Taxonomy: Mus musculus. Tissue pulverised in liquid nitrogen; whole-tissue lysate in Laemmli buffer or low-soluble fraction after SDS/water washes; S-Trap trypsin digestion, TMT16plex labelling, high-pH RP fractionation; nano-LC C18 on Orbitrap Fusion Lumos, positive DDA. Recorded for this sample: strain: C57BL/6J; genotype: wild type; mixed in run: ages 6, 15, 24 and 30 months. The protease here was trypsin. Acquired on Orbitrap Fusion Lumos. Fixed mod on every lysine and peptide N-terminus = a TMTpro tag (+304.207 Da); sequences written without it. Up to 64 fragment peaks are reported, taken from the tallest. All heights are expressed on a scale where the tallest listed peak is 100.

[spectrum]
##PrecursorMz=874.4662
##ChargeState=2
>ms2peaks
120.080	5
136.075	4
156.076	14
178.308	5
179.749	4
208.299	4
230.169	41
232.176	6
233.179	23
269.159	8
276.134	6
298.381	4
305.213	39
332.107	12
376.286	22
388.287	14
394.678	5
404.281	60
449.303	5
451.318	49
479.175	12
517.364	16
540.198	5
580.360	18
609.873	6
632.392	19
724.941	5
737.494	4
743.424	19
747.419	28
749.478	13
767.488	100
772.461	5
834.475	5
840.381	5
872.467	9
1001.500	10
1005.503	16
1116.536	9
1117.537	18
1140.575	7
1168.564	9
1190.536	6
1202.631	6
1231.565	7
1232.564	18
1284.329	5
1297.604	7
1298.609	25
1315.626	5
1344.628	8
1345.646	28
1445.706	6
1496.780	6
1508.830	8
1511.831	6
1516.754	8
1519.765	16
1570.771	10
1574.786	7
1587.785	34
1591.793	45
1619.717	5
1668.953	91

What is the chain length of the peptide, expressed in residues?
9 residues.

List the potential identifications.
VIDDEEYEK
P(correct): 99%

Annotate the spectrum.
  136.08 Imm-Y
  305.21 cleaved tag
  376.29 a1+
  404.28 b1+
  451.32 y1+
  517.36 b2+
  580.36 y2+
  632.39 b3+
  743.42 y3+
  747.42 b4+
  872.47 y4+
  1001.50 y5+
  1005.50 b6+
  1116.54 y6+
  1140.58 a7+
  1168.56 b7+
  1231.57 y7+
  1297.60 b8+